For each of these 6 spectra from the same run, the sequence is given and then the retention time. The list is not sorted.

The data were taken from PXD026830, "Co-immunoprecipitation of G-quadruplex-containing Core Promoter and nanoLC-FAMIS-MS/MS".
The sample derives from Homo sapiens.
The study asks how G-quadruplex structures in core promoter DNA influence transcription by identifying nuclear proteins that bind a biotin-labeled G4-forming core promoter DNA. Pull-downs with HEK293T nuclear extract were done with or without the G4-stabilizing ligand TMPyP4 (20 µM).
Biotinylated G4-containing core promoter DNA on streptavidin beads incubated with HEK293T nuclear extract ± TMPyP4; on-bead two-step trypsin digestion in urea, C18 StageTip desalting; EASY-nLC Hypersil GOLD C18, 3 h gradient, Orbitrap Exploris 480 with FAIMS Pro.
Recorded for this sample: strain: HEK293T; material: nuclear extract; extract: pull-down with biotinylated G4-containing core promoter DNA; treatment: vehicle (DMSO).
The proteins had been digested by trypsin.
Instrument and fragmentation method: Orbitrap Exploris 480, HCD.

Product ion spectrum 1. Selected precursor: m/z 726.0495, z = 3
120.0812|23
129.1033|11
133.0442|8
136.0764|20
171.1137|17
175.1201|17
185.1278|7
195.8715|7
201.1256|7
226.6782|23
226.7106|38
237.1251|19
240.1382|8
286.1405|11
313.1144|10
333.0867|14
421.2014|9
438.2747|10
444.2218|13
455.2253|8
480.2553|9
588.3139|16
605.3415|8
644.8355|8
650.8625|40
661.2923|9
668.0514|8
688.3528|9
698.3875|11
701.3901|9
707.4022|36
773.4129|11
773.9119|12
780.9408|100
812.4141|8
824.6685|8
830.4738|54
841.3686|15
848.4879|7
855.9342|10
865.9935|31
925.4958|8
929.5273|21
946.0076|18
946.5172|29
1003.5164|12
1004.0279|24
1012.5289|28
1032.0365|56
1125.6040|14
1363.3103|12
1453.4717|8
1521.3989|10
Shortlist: {"IGDC(cam)AVFLSAGRPNLPYIGR": "99%"}
Fragment ions: 120.0812 is imm(F); 133.0442 is imm(C(cam)); 136.0764 is imm(Y); 171.1137 is b2; 175.1201 is y1; 201.1256 is int LS; 286.1405 is b3; 333.0867 is int GDC(cam); 588.3139 is y5-NH3; 605.3415 is y5; 650.8625 is y12++; 688.3528 is y19+++; 698.3875 is int PNLPYI; 707.4022 is y13++; 780.9408 is y14++; 830.4738 is y15++; 865.9935 is y16++; 929.5273 is y8; 946.0076 is y17++; 946.5172 is y17++ iso1; 1003.5164 is y18++; 1032.0365 is y19++
Recorded at 114.0 min

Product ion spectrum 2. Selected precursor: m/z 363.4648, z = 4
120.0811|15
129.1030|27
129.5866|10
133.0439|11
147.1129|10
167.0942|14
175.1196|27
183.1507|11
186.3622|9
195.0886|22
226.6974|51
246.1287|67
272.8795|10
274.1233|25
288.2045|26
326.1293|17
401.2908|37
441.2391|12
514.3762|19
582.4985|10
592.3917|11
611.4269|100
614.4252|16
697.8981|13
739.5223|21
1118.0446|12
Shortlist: {"LC(cam)LMGHKPILLR": "99%"}
Fragment ions: 133.0439 is imm(C(cam)); 167.0942 is int GH-CO; 175.1196 is y1; 195.0886 is int GH; 246.1287 is a2; 274.1233 is b2; 288.2045 is y2; 326.1293 is int MGH; 401.2908 is y3; 514.3762 is y4; 611.4269 is y5; 739.5223 is y6
Recorded at 59.1 min

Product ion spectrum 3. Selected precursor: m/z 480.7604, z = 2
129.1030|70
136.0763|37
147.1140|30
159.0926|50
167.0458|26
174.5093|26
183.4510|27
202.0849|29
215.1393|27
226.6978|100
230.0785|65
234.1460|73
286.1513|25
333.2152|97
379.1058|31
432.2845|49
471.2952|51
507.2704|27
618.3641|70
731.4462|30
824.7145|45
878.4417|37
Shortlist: {"NDLWVVSK": "99%"}
Fragment ions: 129.1030 is y1-H2O; 147.1140 is y1; 159.0926 is imm(W); 202.0849 is a2; 230.0785 is b2; 234.1460 is y2; 333.2152 is y3; 432.2845 is y4; 618.3641 is y5; 731.4462 is y6
Recorded at 62.1 min

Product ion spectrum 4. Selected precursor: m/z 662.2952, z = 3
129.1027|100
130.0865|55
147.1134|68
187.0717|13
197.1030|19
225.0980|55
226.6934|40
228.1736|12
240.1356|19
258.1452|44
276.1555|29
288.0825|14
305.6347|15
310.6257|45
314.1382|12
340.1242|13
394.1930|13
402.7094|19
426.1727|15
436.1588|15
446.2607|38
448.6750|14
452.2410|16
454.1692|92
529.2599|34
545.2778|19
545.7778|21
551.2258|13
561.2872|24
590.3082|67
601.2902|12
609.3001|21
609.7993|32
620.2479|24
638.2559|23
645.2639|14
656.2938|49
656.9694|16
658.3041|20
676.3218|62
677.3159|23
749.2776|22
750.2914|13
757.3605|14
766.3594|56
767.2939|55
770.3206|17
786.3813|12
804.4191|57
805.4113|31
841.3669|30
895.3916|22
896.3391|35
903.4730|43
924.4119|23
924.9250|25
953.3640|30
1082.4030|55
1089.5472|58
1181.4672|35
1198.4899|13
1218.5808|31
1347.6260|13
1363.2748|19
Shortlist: {"HSDNPSEEGEVKDDGLEK": "99%"}
Fragment ions: 129.1027 is y1-H2O; 130.0865 is y1-NH3; 147.1134 is y1; 187.0717 is int EG; 197.1030 is a2; 225.0980 is b2; 258.1452 is y2-H2O; 276.1555 is y2; 288.0825 is int DDG; 310.6257 is b6-H2O++; 340.1242 is b3; 394.1930 is y7-NH3++; 402.7094 is y7++; 426.1727 is a4; 436.1588 is b4-H2O; 446.2607 is y4; 448.6750 is b8++; 452.2410 is y8++; 454.1692 is b4; 545.2778 is y10++; 545.7778 is y10++ iso1; 551.2258 is b5; 561.2872 is y5; 601.2902 is y11-NH3++; 609.7993 is y11++; 620.2479 is b6-H2O; 638.2559 is b6; 656.2938 is parent-H2O+++; 658.3041 is y6-H2O; 676.3218 is y6; 749.2776 is b7-H2O; 757.3605 is y14-H2O++; 766.3594 is y14++; 767.2939 is b7; 770.3206 is b14++; 804.4191 is y7; 896.3391 is b8; 903.4730 is y8; 924.4119 is y17++; 953.3640 is b9; 1082.4030 is b10; 1089.5472 is y10; 1181.4672 is b11; 1218.5808 is y11; 1347.6260 is y12
Recorded at 17.5 min

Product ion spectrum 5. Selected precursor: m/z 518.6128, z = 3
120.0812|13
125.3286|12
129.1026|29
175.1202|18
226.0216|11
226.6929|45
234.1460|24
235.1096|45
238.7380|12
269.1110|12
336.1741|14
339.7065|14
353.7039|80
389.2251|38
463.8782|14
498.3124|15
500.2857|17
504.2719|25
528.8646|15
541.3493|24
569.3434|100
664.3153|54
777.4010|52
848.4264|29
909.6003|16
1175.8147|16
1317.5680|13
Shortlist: {"RVEIAHALC(cam)LSER": "99%"}
Fragment ions: 120.0812 is b2-NH3++; 175.1202 is y1; 353.7039 is b6++; 389.2251 is b7++; 498.3124 is b4; 504.2719 is y4; 541.3493 is a5; 569.3434 is b5; 664.3153 is y5; 777.4010 is y6; 848.4264 is y7
Recorded at 44.3 min

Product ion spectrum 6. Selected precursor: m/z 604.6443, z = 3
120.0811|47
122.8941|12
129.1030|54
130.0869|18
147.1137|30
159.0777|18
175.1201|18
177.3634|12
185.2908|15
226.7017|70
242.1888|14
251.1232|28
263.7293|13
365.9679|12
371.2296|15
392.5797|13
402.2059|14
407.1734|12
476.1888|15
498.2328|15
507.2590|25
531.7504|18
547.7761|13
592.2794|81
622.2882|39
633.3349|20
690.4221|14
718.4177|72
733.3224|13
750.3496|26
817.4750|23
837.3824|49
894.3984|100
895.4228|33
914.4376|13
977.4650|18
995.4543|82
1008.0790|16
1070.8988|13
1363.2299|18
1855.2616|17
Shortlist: {"LKESFLVTGSQDC(cam)TVK": "99%"}
Fragment ions: 120.0811 is imm(F); 129.1030 is y1-H2O; 130.0869 is y1-NH3; 147.1137 is y1; 159.0777 is int TG; 242.1888 is b2; 371.2296 is b3; 498.2328 is y9++; 507.2590 is y4; 622.2882 is y5; 690.4221 is a6; 718.4177 is b6; 733.3224 is y6-NH3; 750.3496 is y6; 817.4750 is b7; 837.3824 is y7; 894.3984 is y8; 995.4543 is y9
Recorded at 53.0 min